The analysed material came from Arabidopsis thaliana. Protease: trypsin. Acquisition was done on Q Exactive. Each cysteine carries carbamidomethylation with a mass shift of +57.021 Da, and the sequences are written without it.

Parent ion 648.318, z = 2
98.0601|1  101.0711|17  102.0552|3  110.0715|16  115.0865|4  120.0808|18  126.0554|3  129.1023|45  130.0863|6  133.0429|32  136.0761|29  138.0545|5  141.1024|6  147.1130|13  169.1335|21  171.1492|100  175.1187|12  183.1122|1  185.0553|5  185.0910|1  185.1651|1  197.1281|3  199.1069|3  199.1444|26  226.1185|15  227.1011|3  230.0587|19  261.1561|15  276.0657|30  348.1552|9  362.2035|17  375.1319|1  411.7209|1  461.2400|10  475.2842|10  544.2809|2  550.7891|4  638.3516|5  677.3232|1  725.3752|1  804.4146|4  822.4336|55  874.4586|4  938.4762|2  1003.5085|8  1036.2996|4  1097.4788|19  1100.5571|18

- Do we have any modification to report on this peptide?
  The answer is no.

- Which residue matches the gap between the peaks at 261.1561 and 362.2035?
  Subtraction gives 101.0474, which matches the residue mass of threonine (T) (101.0477).

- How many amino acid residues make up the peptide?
  It contains 11 residues.

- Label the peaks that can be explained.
  y1 +K	147.1130
y2 +N	261.1561
y3 +T	362.2035
y4 +L	475.2842
y5 +Y	638.3516
y6 +S	725.3752
y7 +P	822.4336
y7++	411.7209
y9 +CD	1097.4788
b2 +VV	199.1444
y1-H2O	129.1023
y1-NH3	130.0863
y7-H2O	804.4146
a2	171.1492
internal PS	185.0910
internal CD	276.0657
internal PSY	348.1552
internal VCD	375.1319
internal PSYL	461.2400
immonium C(cam)	133.0429
immonium Y	136.0761

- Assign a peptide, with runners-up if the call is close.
  VVCDPSYLTNK (0.99)